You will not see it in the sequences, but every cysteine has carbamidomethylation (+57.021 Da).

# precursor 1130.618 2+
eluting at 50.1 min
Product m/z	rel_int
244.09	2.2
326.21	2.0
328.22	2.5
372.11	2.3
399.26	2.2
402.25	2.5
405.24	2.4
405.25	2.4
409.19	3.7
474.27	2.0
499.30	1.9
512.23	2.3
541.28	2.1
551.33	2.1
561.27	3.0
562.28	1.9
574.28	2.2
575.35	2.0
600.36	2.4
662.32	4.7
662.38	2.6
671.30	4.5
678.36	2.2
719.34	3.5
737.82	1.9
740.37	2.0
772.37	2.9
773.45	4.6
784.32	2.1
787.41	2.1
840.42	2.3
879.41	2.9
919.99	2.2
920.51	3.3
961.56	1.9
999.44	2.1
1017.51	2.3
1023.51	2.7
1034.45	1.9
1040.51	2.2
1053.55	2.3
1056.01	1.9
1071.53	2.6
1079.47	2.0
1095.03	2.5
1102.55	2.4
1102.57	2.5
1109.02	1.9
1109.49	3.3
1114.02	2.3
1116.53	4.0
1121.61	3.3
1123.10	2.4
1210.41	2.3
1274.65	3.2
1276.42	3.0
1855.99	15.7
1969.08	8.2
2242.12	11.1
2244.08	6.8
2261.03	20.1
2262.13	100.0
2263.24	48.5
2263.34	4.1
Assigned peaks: y6 (561.27), y7 (662.32), y19 (1855.99), y20 (1969.08), b3 (405.25), b7 (773.45), y19-NH3(2+) (919.99), precursor-H2O(2+) (1121.61)
Top hit: YKIPASITLAQGLLETGGGQSR (0.60)
Observed mass: 2259.221 Da

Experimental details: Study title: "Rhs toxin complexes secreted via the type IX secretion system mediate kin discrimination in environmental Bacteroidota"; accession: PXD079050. Organism: Chryseobacterium nematophagum. Overnight culture supernatants were filtered and proteins precipitated with TCA, then digested with trypsin by FASP. Peptides were run by nanoLC on a C18 Aurora column coupled to a timsTOF HT in DDA-PASEF mode. Sample details: material: culture supernatant (secreted proteins); time: overnight culture; extract: TCA precipitation. Proteins were digested with trypsin. Acquired on timsTOF HT.